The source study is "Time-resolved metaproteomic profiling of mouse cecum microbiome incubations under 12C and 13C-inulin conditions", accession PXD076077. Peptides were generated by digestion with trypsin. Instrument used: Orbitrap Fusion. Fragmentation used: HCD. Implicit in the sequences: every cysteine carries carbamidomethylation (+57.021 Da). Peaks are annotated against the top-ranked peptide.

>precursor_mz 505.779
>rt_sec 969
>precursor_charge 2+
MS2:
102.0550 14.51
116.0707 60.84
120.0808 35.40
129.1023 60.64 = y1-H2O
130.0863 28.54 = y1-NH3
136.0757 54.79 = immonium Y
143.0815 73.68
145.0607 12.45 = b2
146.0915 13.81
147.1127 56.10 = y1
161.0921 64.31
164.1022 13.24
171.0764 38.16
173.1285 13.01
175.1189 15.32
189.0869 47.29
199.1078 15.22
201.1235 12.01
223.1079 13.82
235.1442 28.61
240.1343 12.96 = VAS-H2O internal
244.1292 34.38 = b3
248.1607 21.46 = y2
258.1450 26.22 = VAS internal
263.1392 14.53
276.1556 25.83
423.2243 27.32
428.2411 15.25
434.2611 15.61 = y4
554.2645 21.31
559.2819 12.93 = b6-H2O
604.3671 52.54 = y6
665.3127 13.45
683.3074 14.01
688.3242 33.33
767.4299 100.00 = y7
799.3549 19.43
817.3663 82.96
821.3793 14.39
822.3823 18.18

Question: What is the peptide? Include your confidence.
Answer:
  SGVYVASVTK - near certain

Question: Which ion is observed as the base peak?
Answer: The annotation at m/z 767.4299 is y7, which stands for the last 7 residues (YVASVTK), charge 1+.

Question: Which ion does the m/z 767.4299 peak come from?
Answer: Ion y7 is the peak at m/z 767.4299: the last 7 residues (YVASVTK), charge 1+.